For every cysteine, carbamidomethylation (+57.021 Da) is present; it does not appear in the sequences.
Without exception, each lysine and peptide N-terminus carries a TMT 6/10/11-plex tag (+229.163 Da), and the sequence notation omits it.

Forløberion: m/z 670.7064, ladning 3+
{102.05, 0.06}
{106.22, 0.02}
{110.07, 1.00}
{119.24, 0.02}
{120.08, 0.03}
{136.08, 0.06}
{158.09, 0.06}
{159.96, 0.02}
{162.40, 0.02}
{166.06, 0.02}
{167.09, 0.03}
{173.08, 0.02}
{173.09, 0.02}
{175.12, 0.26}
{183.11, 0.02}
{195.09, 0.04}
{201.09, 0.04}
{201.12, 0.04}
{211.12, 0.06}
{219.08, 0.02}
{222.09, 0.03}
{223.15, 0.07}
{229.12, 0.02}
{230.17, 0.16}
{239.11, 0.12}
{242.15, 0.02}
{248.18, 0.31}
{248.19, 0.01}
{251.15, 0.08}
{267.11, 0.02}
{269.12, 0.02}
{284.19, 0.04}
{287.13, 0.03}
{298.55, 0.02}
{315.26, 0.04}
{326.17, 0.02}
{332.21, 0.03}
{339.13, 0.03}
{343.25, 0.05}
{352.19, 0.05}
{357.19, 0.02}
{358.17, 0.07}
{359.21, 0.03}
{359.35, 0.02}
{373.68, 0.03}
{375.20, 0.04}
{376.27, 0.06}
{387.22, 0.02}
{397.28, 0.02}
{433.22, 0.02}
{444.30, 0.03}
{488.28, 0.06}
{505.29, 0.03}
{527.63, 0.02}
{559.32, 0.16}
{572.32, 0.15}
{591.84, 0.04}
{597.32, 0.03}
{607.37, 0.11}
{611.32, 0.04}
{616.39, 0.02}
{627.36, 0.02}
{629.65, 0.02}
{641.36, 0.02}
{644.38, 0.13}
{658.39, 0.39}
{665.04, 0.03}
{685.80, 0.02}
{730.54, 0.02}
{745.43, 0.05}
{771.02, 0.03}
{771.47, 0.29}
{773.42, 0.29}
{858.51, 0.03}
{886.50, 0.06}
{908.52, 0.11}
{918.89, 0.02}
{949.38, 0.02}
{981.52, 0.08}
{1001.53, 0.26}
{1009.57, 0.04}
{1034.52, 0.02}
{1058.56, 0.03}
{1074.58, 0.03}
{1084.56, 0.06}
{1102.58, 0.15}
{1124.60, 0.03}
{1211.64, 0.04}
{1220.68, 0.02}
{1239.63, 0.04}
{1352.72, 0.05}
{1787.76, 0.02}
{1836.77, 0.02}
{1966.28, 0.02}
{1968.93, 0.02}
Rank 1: LTEAEIDTHLVAIAER
Chance of being right: 99%
Other contenders: none in contention
Calculated monoisotopic mass: 2009.0996 Da
Share of listed intensity explained: 73%
Protein's organism: Nematostella vectensis
Stretches of unproven order: E3-A4, A14-E15
Assigned peaks: 110.07 [imm. H] | 658.39 [y_6] | 771.47 [y_7] | 773.42 [b_5] | 1001.53 [b_7] | 175.12 [y_1] | 559.32 [y_5] | 230.17 [intact tag] | 1102.58 [b_8] | 644.38 [b_4] | 239.11 [internal TH] | 908.52 [y_8] | 251.15 [internal HL] | 358.17 [y_3-NH3] | 223.15 [internal HL-CO] | 1084.56 [b_8-H2O] | 102.05 [imm. E] | 158.09 [y_1-NH3] | 211.12 [internal TH-CO] | 488.28 [y_4] | 886.50 [b_6] | 1352.72 [b_10] | 745.43 [a_5] | 352.19 [internal THL] | 343.25 [b_1] | 375.20 [y_3] | 201.09 [internal EA] | 284.19 [internal LVA] | 1211.64 [a_9] | 1239.63 [b_9] | 315.26 [a_1] | 201.12 [internal ID-CO] | 1009.57 [y_9] | 611.32 [b_9-H2O²⁺] | 444.30 [b_2] | 1124.60 [y_10] | 858.51 [a_6] | 1074.58 [a_8] | 665.04 [p-NH3³⁺] | 505.29 [y_9²⁺] | 287.13 [y_2-NH3] | 229.12 [internal ID] | 641.36 [y_6-NH3] | 616.39 [a_4] | 397.28 [internal LVAI] | 173.09 [internal EA-CO] | 357.19 [y_3-H2O]

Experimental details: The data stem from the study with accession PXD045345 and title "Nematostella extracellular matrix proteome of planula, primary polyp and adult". Organism(s): Nematostella vectensis. Conditions of this sample: material: decellularized mesoglea (extracellular matrix). Protease: trypsin. Spectra were acquired on Q Exactive.